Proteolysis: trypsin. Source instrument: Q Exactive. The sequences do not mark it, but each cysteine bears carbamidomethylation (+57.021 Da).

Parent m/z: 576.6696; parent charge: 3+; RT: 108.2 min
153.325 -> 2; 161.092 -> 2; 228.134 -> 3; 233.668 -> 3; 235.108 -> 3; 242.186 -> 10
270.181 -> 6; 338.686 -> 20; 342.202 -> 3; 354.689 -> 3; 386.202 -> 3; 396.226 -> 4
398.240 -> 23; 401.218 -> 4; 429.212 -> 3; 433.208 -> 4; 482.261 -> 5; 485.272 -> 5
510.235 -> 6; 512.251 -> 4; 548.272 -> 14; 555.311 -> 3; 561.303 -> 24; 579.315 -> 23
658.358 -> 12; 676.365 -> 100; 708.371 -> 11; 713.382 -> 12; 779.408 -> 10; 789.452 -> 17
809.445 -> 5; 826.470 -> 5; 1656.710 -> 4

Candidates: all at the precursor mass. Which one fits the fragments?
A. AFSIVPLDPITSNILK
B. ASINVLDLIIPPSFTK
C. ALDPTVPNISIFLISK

The answer is B. b and y ions that find a matching peak: 0 for A, 9 for B and 0 for C.

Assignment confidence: very strong, 99%
Identified fragments: 228.134 = int. IN | 235.108 = int. SF | 338.686 = y6++ | 342.202 = int. LDL | 386.202 = b4 | 429.212 = int. PPSF | 433.208 = int. PSFT | 482.261 = y4 | 485.272 = b5 | 561.303 = y5-H2O | 579.315 = y5 | 658.358 = y6-H2O | 676.365 = y6 | 713.382 = b7 | 789.452 = y7 | 809.445 = b8-NH3 | 826.470 = b8